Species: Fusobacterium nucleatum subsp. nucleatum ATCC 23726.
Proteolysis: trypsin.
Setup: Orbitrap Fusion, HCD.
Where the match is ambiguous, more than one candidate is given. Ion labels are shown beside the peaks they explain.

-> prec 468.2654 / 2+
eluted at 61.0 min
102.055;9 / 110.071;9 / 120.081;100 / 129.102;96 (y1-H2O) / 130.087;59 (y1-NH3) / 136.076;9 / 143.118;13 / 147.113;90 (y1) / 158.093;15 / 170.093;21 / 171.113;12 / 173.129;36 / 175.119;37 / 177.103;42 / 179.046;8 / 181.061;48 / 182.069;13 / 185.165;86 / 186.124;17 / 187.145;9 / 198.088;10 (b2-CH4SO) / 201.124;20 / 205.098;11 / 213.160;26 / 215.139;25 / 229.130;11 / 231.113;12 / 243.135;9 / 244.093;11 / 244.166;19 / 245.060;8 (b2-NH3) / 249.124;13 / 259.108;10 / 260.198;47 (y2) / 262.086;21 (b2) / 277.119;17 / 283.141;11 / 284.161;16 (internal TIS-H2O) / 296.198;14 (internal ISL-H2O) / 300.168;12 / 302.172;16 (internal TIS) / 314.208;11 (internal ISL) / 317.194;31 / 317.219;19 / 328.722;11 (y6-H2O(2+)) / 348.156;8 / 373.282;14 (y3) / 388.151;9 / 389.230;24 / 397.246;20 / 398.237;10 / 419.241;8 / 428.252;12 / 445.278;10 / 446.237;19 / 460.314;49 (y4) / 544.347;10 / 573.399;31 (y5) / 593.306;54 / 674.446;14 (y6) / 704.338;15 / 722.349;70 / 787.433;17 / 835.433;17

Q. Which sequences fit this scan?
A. NM[+15.9949]TISLIK (confidence 99%)
Further peaks fit a co-eluting peptide: VLEFEAAR, charge 2, m/z 467.75; its peaks: 175.119 (y1) | 213.160 (b2) | 317.194 (y3) | 446.237 (y4) | 593.306 (y5) | 722.349 (y6) | 835.433 (y7)